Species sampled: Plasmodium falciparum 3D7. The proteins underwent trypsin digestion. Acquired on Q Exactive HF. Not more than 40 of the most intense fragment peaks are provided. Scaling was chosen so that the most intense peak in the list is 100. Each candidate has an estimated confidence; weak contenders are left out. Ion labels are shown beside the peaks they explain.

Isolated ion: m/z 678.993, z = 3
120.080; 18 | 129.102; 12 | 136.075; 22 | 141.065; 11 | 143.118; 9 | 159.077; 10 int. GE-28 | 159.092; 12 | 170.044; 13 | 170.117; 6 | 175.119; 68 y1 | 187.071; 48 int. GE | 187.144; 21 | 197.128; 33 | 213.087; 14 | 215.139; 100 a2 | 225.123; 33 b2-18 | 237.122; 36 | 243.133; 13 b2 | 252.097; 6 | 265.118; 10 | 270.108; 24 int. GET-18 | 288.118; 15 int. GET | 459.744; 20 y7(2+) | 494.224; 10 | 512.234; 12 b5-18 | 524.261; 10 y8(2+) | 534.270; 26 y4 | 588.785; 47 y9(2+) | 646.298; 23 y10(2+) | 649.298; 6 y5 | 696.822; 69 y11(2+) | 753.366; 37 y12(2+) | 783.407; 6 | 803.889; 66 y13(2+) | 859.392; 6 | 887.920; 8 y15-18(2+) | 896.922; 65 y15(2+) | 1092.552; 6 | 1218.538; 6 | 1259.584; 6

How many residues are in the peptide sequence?
It contains 17 residues.

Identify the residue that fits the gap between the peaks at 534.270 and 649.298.
The match is aspartate (D): gap 115.028, residue mass 115.027.

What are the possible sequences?
ELGETLTDEELRDMIDR
Confidence: 0.99
Close rivals: nothing close

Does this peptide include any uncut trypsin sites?
1 missed, following R12.

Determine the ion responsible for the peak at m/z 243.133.
The peak at m/z 243.133 is the ion b2, which here means the first 2 residues (EL), charge 1+.

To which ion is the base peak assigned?
m/z 215.139 corresponds to a2, i.e. the first 2 residues (EL), charge 1+, minus CO.

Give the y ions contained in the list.
y1, y4, y5, y7, y8, y9, y10, y11, y12, y13 and y15.